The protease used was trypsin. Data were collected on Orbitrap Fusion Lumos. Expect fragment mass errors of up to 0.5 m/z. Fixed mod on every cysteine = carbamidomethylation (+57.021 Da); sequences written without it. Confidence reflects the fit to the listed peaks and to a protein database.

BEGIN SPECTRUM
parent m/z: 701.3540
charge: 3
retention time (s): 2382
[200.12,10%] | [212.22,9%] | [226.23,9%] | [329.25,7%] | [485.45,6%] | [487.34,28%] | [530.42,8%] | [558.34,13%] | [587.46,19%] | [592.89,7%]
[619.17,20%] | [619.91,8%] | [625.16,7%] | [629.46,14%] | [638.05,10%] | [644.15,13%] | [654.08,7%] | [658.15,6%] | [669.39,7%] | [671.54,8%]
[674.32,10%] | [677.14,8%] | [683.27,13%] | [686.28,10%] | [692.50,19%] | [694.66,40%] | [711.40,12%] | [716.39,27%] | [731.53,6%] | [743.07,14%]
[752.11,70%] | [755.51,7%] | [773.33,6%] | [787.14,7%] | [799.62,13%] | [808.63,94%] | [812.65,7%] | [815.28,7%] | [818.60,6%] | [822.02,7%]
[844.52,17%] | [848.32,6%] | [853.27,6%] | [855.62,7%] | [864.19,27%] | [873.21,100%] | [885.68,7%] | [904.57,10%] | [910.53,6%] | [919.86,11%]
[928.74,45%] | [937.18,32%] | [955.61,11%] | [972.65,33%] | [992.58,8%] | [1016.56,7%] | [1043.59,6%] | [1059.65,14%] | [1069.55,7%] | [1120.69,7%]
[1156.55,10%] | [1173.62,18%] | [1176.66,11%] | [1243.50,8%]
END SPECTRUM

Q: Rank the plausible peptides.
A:
- ASAQELDTLNSQKSAAPQSR, probability 99%

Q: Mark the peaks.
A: b3-H2O 212.22; y4 487.34; y10^2 530.42; y5 558.34; y11^2 587.46; y6 629.46; y12^2 644.15; y13^2 694.66; y7 716.39; y14-H2O^2 743.07; y14^2 752.11; b16-H2O^2 or y15-H2O^2 799.62; y15^2 or b16^2 808.63; y8 844.52; y16-H2O^2 864.19; y16^2 873.21; y17^2 937.18; y9-NH3 or b19-H2O^2 955.61; y9 or y18^2 972.65; b10 1043.59; y10 1059.65; y11 1173.62

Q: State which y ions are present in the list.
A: y4, y5, y6, y7, y8, y10, y11, y12, y13, y14, y16 and y17.

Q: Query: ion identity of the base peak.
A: Identity of m/z 873.21: y16^2 - the last 16 residues (ELDTLNSQKSAAPQSR), charge 2+.

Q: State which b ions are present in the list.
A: b10.

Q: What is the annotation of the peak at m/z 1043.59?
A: At m/z 1043.59 the ion is b10, which denotes the first 10 residues (ASAQELDTLN), charge 1+.